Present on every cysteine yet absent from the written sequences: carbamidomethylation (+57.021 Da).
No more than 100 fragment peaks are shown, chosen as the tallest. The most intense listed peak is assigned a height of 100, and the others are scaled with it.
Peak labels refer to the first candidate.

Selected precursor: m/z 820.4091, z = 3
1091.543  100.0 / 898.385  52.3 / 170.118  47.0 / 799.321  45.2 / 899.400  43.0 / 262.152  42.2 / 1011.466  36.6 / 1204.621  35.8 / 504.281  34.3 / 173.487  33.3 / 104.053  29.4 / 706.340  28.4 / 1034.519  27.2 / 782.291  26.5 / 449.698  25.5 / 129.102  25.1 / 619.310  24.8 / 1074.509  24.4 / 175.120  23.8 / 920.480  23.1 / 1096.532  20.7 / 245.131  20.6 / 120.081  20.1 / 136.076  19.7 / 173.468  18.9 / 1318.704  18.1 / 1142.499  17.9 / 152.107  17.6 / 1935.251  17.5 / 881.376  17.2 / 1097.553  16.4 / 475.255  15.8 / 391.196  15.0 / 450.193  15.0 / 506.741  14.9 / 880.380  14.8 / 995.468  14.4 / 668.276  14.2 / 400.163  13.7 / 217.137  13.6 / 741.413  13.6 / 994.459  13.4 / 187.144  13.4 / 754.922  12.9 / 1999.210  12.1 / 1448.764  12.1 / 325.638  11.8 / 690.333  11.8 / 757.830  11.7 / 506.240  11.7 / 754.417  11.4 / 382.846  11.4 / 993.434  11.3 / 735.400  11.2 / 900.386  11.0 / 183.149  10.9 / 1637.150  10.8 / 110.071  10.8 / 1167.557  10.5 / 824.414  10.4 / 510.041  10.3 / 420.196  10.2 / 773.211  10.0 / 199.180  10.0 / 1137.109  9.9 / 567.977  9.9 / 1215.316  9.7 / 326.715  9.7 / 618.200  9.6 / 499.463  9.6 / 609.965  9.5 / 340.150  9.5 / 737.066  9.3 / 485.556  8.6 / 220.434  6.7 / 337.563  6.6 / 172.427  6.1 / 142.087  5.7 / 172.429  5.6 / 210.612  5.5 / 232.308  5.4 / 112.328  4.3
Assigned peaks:
175.120: y1
262.152: y2
391.196: y3
504.281: y4
619.310: y5
706.340: y6
920.480: y7
1034.519: y8
1091.543: y9
1204.621: y10
1448.764: y12
1097.553: y19(2+)
668.276: b6
799.321: b7
400.163: b7(2+)
898.385: b8
449.698: b8(2+)
1011.466: b9
506.240: b9(2+)
1142.499: b10
1074.509: y9-NH3
325.638: b6-H2O(2+)
782.291: b7-NH3
880.380: b8-H2O
994.459: b9-NH3
217.137: int IM-CO
245.131: int IM
104.053: Imm-M
110.071: Imm-H
995.468: b9-NH3 isotope
Proposed peptide: QHSNSNMVIMLIGNK[hydroxyisobutyryl]SDLESR (90%)
Formula: C101H171N31O36S2
Theoretical neutral mass: 2458.1944 Da
Matched intensity: 53%
Backbone bonds with an ion: 16 of 20
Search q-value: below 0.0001
Source protein: Ras-related protein Rab-2A (Rab2a, P53994)
Protein positions: 106-126
Species: Mus musculus
Observed mass: 2458.205 Da
Order not fixed by the main ion series: Q1-H2, S3-N6

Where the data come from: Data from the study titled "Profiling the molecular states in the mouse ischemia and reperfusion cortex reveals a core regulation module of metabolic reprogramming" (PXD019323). The sample was obtained from Mus musculus. Digestion of the proteins employed trypsin. The fragmentation method was HCD, and the measurements were made on Q Exactive Plus.